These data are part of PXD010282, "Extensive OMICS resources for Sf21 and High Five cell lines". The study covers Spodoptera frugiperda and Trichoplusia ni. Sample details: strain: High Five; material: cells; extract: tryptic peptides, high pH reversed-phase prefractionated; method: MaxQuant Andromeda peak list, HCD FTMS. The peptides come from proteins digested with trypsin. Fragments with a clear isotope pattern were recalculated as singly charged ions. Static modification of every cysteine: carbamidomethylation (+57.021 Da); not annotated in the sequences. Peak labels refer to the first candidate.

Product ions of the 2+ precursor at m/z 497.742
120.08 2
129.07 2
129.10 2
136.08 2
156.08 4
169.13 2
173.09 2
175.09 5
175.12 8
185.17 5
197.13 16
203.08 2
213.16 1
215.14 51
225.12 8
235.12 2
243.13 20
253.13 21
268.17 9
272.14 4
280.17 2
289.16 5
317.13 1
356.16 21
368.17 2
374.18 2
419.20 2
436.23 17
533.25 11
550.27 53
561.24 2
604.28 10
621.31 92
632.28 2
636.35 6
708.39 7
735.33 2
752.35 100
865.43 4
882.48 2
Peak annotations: y1 +R (175.12) | y2 +N (289.16) | y3 +F (436.23) | y4 +N (550.27) | y5 +A (621.31) | y6 +M (752.35) | y7 +L (865.43) | b2 +EL (243.13) | b3 +M (374.18) | y2-NH3 (272.14) | y3-NH3 (419.20) | y4-NH3 (533.25) | y5-NH3 (604.28) | y6-NH3++ (368.17) | b2-H2O (225.12) | b3-H2O (356.16) | a2 (215.14) | int MA-CO (175.09) | int MA (203.08) | int MAN (317.13) | immonium F (120.08)
Best match: ELMANFNR
ID confidence: almost certain
Other contenders: nothing close
Modifications: none
Elemental formula: C42H67N13O13S
Share of listed intensity explained: 82%
Cleavages seen: 7 of 7
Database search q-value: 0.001
Protein's organism: Trichoplusia ni
Stretches of unproven order: none